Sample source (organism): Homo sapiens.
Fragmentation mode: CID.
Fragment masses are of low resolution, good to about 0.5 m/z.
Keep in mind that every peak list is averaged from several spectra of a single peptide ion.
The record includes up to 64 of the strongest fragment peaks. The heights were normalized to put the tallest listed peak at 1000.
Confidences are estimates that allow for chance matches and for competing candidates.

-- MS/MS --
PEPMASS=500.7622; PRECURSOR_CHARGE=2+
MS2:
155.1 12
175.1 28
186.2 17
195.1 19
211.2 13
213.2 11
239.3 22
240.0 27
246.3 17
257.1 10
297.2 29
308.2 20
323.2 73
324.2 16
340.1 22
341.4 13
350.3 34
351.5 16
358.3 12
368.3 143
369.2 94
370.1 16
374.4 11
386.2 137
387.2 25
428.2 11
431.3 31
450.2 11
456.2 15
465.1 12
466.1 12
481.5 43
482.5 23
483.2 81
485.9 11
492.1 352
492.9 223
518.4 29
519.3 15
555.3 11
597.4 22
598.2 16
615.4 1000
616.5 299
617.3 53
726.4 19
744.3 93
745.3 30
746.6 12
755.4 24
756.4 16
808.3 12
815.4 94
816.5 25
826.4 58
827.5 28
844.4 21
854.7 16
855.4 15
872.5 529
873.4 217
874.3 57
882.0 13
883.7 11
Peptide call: KGAEPSGGAAR (99%)
Modified residues: none
Monoisotopic mass: 999.5098 Da
Intensity explained: 75%
Bond coverage: 8 of 10
Source protein: Ubiquitin-conjugating enzyme E2 C (UBE2C, O00762)
Residues: 18-28
Protein's organism: Homo sapiens
Order taken from the database: G7-A9
Marked peaks: {"175.1": "y1", "239.3": "b3-18", "240.0": "b3-17", "368.3": "b4-18", "386.2": "b4", "387.2": "b4 isotope", "431.3": "y5", "483.2": "b5", "492.1": "precursor-18^2", "518.4": "y6", "597.4": "y7-18", "615.4": "y7", "616.5": "y7 isotope", "744.3": "y8", "745.3": "y8 isotope", "755.4": "b9", "815.4": "y9", "816.5": "y9 isotope", "826.4": "b10", "827.5": "b10 isotope", "872.5": "y10", "873.4": "y10 isotope"}